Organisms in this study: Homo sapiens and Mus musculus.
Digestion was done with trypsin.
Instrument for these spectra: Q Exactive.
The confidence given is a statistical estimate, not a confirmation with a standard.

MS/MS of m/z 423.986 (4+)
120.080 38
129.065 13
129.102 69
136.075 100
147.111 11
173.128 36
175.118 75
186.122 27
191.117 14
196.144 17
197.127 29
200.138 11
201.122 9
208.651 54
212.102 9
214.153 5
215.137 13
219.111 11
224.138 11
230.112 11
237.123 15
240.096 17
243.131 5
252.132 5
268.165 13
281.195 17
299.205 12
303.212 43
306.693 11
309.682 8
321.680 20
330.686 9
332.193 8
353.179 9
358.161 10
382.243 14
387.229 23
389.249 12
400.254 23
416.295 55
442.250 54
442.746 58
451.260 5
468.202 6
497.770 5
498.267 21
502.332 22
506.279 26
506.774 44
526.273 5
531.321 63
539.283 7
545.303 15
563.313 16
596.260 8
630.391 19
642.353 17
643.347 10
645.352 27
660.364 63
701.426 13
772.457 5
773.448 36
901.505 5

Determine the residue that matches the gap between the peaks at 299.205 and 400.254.
The spacing of 101.049 matches threonine (T), whose residue mass is 101.048.

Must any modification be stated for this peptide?
The answer is no.

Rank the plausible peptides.
1. GKLTYTQQLEDLKR 99%

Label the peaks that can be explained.
175.118 (y1); 303.212 (y2); 416.295 (y3); 208.651 (y3^2+); 531.321 (y4); 660.364 (y5); 330.686 (y5^2+); 773.448 (y6); 387.229 (y6^2+); 901.505 (y7); 451.260 (y7^2+); 186.122 (b2); 299.205 (b3); 400.254 (b4); 563.313 (b5); 200.138 (y3-NH3^2+); 642.353 (y5-H2O); 321.680 (y5-H2O^2+); 442.250 (y7-H2O^2+); 442.746 (y7-NH3^2+); 506.279 (y8-H2O^2+); 506.774 (y8-NH3^2+); 281.195 (b3-H2O); 382.243 (b4-H2O); 545.303 (b5-H2O); 197.127 (int(LT-H2O)); 212.102 (int(TQ-H2O)); 215.137 (int(LT)); 230.112 (int(TQ)); 243.131 (int(LE)); 358.161 (int(LED)); 136.075 (imm Y)

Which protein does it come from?
Myosin-7 (MYH7, P12883, Homo sapiens), residues 1304 to 1317; number of other genes with the same peptide: 1.

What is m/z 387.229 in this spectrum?
m/z 387.229 = y6^2+; the last 6 residues (LEDLKR), charge 2+.

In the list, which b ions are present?
b2, b3, b4 and b5.